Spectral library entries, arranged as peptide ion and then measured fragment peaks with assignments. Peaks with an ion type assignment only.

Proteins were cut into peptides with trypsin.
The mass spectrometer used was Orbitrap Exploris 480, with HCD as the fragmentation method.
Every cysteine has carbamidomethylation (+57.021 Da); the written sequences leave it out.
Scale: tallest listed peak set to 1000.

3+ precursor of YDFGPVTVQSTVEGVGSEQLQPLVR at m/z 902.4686
BEGIN PEAKS
484.324	1000 <y4>
1126.624	710 <y10>
120.081	470 <imm. F>
612.381	381 <y5>
136.076	302 <imm. Y>
175.119	278 <y1>
1069.583	276 <y9>
101.071	247 <imm. Q>
679.315	239 <b6>
853.520	232 <y7>
982.562	213 <y8>
725.471	201 <y6>
1282.705	172 <y12>
1007.492	139 <b9>
102.056	116 <imm. E>
762.359	114 <b7-H2O>
279.096	106 <b2>
END PEAKS
Certainty: 0.99

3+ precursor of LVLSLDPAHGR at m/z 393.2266
BEGIN PEAKS
185.164	1000 <a2>
537.288	942 <y5>
173.128	403 <internal-LS-CO>
213.159	327 <b2>
201.123	325 <internal-LS>
269.147	235 <y5²⁺>
652.315	233 <y6>
852.431	215 <y8>
765.398	132 <y7>
316.149	117 <internal-SLD>
175.119	98 <y1>
369.200	97 <y3>
440.235	90 <y4>
426.721	89 <y8²⁺>
326.661	78 <y6²⁺>
429.233	70 <internal-LSLD>
110.071	68 <imm. H>
483.259	66 <y9²⁺>
232.140	58 <y2>
229.118	54 <internal-LD>
383.204	41 <y7²⁺>
183.113	28 <internal-LS-H2O>
300.193	22 <internal-VLS>
524.280	21 <y10-NH3²⁺>
END PEAKS
Certainty: 0.99

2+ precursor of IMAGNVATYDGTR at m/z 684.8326
BEGIN PEAKS
783.362	1000 <y7>
1124.531	946 <y11>
217.136	820 <a2>
245.131	420 <b2>
1053.495	408 <y10>
712.325	364 <y6>
333.188	260 <y3>
882.430	251 <y8>
996.471	162 <y9>
1255.571	142 <y12>
470.206	138 <b5-NH3>
611.276	123 <y5>
243.108	98 <internal-AGN>
316.168	83 <b3>
342.176	77 <internal-AGNV>
175.118	70 <y1>
586.301	70 <b6>
1107.509	62 <y11-NH3>
374.147	58 <internal-MAGN>
104.053	55 <imm. M>
136.075	54 <imm. Y>
448.215	54 <y4>
569.277	50 <b6-NH3>
487.233	44 <b5>
203.085	41 <internal-MA>
765.346	34 <y7-H2O>
175.089	33 <internal-MA-CO>
1106.526	29 <y11-H2O>
271.141	26 <internal-GNV>
260.107	26 <internal-MAG>
640.306	22 <b7-NH3>
END PEAKS
Certainty: 0.99